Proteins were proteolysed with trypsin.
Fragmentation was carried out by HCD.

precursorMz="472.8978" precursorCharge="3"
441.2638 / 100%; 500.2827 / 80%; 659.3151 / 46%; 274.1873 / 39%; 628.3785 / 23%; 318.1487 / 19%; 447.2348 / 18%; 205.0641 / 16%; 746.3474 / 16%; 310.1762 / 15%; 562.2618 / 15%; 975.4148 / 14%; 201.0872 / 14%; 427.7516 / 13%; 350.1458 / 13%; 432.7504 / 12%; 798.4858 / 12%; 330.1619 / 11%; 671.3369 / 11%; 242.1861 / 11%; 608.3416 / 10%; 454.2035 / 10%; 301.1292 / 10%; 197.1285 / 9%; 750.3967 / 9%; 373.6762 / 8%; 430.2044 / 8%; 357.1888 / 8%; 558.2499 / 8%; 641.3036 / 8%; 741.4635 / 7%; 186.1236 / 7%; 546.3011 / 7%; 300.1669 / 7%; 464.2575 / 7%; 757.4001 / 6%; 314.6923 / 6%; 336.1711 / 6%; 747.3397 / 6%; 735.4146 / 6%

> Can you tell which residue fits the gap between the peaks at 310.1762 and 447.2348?
The residue matching the gap of 137.0586 is histidine (H), residue mass 137.0589.

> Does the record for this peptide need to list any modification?
Negative.

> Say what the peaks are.
310.1762: y2 +YK, 447.2348: y3 +H, 562.2618: y4 +D, 659.3151: y5 +P, 330.1619: y5 2+, 746.3474: y6 +S, 373.6762: y6 2+, 975.4148: y8 +ND, 242.1861: b2 +LK, 671.3369: b6, 336.1711: b6 2+, 430.2044: y3-NH3, 641.3036: y5-H2O, 350.1458: int. PDH

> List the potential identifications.
LKAENDSPDHYK (almost certain)

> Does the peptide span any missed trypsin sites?
No cut occurred after K2, so the count is 1.

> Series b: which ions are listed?
b2 and b6.

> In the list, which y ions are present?
y2, y3, y4, y5, y6 and y8.

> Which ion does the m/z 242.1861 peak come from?
The identity of the m/z 242.1861 peak is b2: the first 2 residues (LK), charge 1+.